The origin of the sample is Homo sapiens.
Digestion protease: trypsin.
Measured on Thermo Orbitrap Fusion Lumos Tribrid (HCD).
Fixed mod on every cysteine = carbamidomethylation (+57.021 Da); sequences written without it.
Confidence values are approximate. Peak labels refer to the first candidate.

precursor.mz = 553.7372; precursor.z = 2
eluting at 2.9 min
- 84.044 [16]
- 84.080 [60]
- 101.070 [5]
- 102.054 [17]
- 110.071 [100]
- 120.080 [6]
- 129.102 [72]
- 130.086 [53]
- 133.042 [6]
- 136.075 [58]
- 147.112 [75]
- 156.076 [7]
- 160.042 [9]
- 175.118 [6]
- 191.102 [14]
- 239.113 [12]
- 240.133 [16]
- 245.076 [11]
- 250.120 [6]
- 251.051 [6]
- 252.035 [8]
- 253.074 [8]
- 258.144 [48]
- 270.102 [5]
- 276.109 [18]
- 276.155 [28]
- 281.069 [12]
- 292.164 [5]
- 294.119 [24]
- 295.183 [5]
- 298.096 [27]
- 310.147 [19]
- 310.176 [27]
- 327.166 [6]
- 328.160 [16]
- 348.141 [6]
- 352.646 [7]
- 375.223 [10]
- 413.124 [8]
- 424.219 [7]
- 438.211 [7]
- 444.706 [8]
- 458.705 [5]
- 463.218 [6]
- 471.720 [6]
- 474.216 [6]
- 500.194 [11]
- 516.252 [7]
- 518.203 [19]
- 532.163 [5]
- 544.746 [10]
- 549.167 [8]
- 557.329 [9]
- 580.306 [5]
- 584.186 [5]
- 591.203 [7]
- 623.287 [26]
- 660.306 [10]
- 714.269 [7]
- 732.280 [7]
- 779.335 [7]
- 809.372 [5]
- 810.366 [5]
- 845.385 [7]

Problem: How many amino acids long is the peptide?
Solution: The peptide has 9 residues.

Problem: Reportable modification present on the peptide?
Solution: No.

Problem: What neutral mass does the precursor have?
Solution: 1105.460 Da, found by subtracting 1.00728 from the m/z and multiplying the difference by 2.

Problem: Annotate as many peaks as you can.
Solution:
- 147.112: y1 +K
- 310.176: y2 +Y
- 424.219: y3 +N
- 580.306: y5 +GV
- 809.372: y7 +DN
- 298.096: b2 +CH
- 413.124: b3 +D
- 584.186: b5 +NG
- 129.102: y1-H2O
- 130.086: y1-NH3
- 292.164: y2-H2O
- 133.042: a1
- 270.102: a2
- 84.080: imm(K-NH3)
- 110.071: imm(H)
- 136.075: imm(Y)

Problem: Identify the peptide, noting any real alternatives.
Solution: {"CHDNGVNYK": "99%"}